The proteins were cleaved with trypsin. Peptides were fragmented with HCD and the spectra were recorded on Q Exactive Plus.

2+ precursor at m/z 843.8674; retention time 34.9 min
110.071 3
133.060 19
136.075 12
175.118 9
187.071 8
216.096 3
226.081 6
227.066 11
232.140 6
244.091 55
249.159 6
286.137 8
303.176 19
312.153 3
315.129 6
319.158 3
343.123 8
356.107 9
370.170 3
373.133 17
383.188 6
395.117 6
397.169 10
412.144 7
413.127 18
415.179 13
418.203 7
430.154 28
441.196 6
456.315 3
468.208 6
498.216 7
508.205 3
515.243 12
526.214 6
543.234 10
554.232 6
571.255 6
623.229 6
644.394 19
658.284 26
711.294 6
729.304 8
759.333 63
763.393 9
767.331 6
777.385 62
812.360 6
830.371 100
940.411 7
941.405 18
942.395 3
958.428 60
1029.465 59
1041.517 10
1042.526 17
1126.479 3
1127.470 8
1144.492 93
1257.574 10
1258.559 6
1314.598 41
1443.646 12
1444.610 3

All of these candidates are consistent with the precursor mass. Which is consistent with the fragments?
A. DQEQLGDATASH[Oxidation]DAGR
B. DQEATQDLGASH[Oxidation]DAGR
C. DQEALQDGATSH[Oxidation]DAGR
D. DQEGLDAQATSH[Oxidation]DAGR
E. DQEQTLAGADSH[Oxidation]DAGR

Candidate D, DQEGLDAQATSH[Oxidation]DAGR. Matched b and y fragment ions: 13 for A, 12 for B, 13 for C, 18 for D and 11 for E.

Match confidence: highly likely, 90%
What each peak is:
830.371 → y8
1144.492 → y11
759.333 → y7
958.428 → y9
1029.465 → y10
244.091 → b2
1314.598 → y13
430.154 → b4
658.284 → y6
303.176 → y3
413.127 → b4-NH3
941.405 → y9-NH3
373.133 → b3
415.179 → int(EGLD)
1443.646 → y14
515.243 → a5
227.066 → b2-NH3
1257.574 → y12
543.234 → b5
175.118 → y1
356.107 → b3-NH3
729.304 → b7
1127.470 → y11-NH3
286.137 → int(GLD)
187.071 → int(EG)
418.203 → y4
412.144 → b4-H2O
940.411 → y9-H2O
571.255 → y5
526.214 → b5-NH3
226.081 → b2-H2O
711.294 → b7-H2O
554.232 → y5-NH3
232.140 → y2
315.129 → int(QEG)
812.360 → y8-H2O
1126.479 → y11-H2O
216.096 → a2
110.071 → imm. H